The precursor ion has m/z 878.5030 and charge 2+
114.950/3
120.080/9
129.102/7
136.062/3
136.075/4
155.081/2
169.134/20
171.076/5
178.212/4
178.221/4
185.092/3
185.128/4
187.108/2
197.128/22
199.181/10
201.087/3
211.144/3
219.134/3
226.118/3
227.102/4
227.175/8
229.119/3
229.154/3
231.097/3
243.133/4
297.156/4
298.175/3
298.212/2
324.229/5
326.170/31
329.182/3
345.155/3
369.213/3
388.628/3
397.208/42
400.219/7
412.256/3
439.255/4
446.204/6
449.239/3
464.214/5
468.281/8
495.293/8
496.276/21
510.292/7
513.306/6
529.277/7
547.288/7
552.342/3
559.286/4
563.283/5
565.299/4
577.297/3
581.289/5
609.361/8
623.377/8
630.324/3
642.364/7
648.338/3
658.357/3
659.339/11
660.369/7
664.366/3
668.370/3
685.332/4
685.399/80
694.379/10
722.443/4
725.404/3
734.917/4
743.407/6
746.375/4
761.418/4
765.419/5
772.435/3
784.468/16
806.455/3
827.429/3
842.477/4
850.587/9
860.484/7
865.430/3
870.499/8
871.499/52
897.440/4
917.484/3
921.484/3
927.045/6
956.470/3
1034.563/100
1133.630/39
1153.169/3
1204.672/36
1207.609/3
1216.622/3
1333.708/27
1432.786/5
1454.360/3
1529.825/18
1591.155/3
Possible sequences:
* LLPVEAVYSVPGRGTVV | 99%
PTMs: none
Elemental formula: C81H134N20O23
Theoretical neutral mass: 1754.9931 Da
Error: -0.9 ppm
Backbone bonds with an ion: 9 of 16
Protein: Elongation factor Tu, mitochondrial (TUFM, P49411)
Position in protein: 262-278
Measured neutral mass: 1754.991 Da
Order not fixed by the main ion series: P11-V17
Fragment ions: 136.075 (Imm-Y), 155.081 (int. PG), 169.134 (int. PV-CO), 187.108 (int. SV), 197.128 (int. PV), 199.181 (a2+), 201.087 (int. EA), 211.144 (int. LP), 227.175 (b2+), 229.119 (int. VE), 324.229 (b3+), 326.170 (int. PVE), 397.208 (int. PVEA), 439.255 (int. LPVE), 449.239 (int. VYSV), 496.276 (int. PVEAV), 552.342 (b5+), 623.377 (b6+), 658.357 (y13-H2O++), 659.339 (int. PVEAVY), 668.370 (y7-NH3+), 685.399 (y7+), 722.443 (b7+), 761.418 (b15-H2O++), 765.419 (y15++), 784.468 (y8+), 871.499 (y9+), 1034.563 (y10+), 1133.630 (y11+), 1204.672 (y12+), 1333.708 (y13+), 1432.786 (y14+), 1529.825 (y15+)

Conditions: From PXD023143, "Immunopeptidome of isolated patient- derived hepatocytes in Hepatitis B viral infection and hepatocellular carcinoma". The sample originates from Homo sapiens. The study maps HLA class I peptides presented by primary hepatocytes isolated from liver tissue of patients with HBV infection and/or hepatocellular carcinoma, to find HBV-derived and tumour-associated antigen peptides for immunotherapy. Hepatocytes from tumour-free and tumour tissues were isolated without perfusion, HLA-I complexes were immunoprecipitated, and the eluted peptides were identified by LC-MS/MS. Recorded for this sample: extract: HLA-I bound peptides (immunoprecipitation). These are peptides measured without any protease digest. Spectra from Orbitrap Fusion Lumos, fragmentation method HCD.